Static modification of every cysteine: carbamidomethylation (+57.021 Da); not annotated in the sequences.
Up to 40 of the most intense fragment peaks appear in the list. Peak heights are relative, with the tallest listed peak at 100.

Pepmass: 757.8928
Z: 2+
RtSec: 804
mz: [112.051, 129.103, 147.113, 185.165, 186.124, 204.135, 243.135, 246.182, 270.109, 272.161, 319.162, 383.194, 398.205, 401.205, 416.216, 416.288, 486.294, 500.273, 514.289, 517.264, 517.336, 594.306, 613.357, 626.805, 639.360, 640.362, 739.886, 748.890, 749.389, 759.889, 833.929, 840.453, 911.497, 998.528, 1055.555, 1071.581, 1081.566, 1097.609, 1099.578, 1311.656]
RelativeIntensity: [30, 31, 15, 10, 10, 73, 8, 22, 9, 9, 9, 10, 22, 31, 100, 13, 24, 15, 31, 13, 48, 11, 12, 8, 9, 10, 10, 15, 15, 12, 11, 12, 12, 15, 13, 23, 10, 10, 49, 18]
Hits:
1) VIDREINASTPDGK, 0.99
Modified residues: none
Formula: C63H107N19O24
Theoretical neutral mass: 1513.7736 Da
Mass error: -1.7 ppm
Bonds covered: 8 of 13
Measured neutral mass: 1513.771 Da
Stretches of unproven order: V1-D3, R4-N7
Fragment annotation: y1-H2O+ 129.103, y1+ 147.113, a2+ 185.165, y2-H2O+ 186.124, y2+ 204.135, int EI 243.135, int PDG 270.109, y3+ 319.162, y4-H2O+ 398.205, y4+ 416.216, y5+ 517.264, y11++ 594.306, parent-H2O++ 748.890, parent-NH3++ 749.389, b7+ 840.453, b8+ 911.497, b9+ 998.528, a10+ 1071.581, b10-H2O+ 1081.566, b10+ 1099.578, b12+ 1311.656

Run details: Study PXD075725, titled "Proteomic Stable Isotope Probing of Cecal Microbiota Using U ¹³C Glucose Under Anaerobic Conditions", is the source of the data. Sample conditions: organism: mouse cecal microbiota; treatment: 100% U-13C glucose labelling; medium: deoxygenated M9 medium with 0.3 g/L sodium thioglycolate; setting: anaerobic incubation. Proteolysis was carried out with trypsin. Mass spectrometer: Orbitrap Fusion Lumos. Fragmentation method: HCD.